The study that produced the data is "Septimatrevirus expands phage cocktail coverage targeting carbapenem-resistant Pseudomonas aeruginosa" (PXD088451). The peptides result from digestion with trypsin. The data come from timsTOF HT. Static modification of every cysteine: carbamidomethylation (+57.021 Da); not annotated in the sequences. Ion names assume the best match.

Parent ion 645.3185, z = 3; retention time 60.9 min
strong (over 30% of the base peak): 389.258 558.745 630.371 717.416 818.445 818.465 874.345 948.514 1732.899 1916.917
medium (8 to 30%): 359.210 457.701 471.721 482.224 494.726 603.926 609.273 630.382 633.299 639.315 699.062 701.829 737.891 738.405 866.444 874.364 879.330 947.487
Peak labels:
y5 630.382
y6 +S 717.416
y6++ 359.210
y7 +T 818.465
y8 +E 947.487
y14++ 866.444
b7 874.345
b9++ +IE 558.745
b10++ +T 609.273
parent-H2O+++ 639.315
Proposed peptide: SDEERQEIETSLEQLK (0.90)
Modifications: none
Calculated monoisotopic mass: 1932.9276 Da
Precursor mass error: +3.1 ppm
Explained intensity: 48%
Bond coverage: 6 of 15
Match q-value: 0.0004
Order not fixed by the main ion series: S1-D2, E3-E7, L12-K16